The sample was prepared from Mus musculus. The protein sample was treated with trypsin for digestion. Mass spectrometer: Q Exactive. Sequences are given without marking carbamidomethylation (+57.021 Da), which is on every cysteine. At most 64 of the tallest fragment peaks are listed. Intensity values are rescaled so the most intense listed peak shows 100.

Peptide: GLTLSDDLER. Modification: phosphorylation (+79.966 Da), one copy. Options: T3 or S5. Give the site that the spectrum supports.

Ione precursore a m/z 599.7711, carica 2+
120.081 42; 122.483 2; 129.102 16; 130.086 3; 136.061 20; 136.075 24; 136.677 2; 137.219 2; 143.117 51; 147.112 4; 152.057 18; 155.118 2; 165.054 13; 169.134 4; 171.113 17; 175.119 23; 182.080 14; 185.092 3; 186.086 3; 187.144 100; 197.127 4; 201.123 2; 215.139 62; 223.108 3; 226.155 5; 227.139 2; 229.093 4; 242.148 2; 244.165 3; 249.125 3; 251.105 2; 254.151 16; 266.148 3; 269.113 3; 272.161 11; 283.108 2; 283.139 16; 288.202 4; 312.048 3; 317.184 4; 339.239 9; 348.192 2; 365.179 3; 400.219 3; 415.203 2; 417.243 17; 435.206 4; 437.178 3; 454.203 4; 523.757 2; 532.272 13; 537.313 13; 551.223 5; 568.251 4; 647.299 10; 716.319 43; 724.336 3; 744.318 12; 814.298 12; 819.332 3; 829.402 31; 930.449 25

Ion evidence (b3 at 272.161 and y6 at 814.298) fits S5, not T3. S5 is the modified position, so the peptide reads GLTLS(ph)DDLER.

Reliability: 0.99
Fragment annotation: [(143.117, "a2"), (716.319, "y6-H3PO4"), (829.402, "y7-H3PO4"), (930.449, "y8-H3PO4"), (175.119, "y1"), (171.113, "b2"), (417.243, "y3"), (254.151, "b3-H2O"), (532.272, "y4"), (814.298, "y6"), (272.161, "b3"), (647.299, "y5"), (400.219, "y3-NH3"), (244.165, "a3"), (415.203, "y7-H3PO4++")]